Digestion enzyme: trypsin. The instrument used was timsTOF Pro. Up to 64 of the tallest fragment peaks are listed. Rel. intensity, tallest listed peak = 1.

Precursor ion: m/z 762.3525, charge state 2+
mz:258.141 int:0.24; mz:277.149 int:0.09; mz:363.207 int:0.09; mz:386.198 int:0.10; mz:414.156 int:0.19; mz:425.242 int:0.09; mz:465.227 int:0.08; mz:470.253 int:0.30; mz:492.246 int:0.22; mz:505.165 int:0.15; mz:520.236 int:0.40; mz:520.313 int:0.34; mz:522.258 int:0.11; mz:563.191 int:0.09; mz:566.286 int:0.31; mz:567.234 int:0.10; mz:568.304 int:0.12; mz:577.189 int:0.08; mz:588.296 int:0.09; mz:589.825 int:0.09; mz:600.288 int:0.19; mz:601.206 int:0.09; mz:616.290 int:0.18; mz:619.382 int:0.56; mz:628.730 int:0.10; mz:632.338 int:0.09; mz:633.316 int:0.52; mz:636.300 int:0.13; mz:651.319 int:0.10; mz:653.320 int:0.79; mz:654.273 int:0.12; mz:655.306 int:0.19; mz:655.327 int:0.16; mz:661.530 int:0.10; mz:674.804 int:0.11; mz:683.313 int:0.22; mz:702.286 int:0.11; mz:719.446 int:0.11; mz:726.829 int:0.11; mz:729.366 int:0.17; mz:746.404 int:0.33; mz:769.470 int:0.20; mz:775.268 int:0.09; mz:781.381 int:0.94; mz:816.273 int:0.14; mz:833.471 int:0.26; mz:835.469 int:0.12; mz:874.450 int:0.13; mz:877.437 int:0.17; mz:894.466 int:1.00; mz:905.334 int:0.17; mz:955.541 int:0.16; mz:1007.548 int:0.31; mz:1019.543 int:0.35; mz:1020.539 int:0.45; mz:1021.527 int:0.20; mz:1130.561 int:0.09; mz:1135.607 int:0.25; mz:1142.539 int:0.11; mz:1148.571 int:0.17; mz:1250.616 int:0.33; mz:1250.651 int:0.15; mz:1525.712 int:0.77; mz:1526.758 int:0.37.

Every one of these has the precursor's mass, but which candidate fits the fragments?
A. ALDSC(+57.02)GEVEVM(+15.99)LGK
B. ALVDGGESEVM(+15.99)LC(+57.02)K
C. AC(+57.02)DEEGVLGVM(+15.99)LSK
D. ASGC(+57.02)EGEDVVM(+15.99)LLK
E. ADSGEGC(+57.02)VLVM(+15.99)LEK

D, ASGC(+57.02)EGEDVVM(+15.99)LLK. Ion types: b and y; matched: 1 for A, 1 for B, 1 for C, 9 for D and 2 for E.

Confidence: 0.99
Peak labels: 520.31 y4, 619.38 y5, 833.47 y7, 1019.54 y9, 1148.57 y10, 683.31 y12(2+), 726.83 y13(2+), 505.17 b5, 905.33 b9, 769.47 y7-CH4SO, 955.54 y9-CH4SO, 1130.56 y10-H2O, 566.29 y10-NH3(2+), 651.32 y12-CH4SO(2+), 674.80 y12-NH3(2+), 1020.54 y9 iso1